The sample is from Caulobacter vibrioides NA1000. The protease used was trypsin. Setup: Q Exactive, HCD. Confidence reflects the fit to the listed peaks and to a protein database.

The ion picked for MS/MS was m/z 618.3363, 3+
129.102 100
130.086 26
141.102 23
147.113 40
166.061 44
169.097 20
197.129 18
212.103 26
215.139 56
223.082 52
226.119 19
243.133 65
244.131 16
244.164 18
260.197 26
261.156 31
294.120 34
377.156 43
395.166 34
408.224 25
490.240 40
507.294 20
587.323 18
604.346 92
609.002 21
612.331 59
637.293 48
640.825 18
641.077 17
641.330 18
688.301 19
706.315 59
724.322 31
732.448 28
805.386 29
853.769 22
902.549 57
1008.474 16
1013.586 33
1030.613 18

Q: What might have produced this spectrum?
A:
#1 [Formyl]-HGATIESVQGLKPVFNK (strong)

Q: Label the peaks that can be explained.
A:
| m/z | ion |
|---|---|
| 147.11 | y1 |
| 261.16 | y2 |
| 408.22 | y3 |
| 507.29 | y4 |
| 604.35 | y5 |
| 902.55 | y8 |
| 1030.61 | y9 |
| 166.06 | b1 |
| 223.08 | b2 |
| 294.12 | b3 |
| 395.17 | b4 |
| 637.29 | b6 |
| 724.32 | b7 |
| 1008.47 | b10 |
| 129.10 | y1-H2O |
| 130.09 | y1-NH3 |
| 244.13 | y2-NH3 |
| 587.32 | y5-NH3 |
| 1013.59 | y9-NH3 |
| 377.16 | b4-H2O |
| 490.24 | b5-H2O |
| 706.32 | b7-H2O |
| 805.39 | b8-H2O |
| 612.33 | p-H2O 3+ |
| 197.13 | internal PV |
| 215.14 | internal TI |
| 243.13 | internal IE |

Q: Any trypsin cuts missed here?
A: The peptide contains none.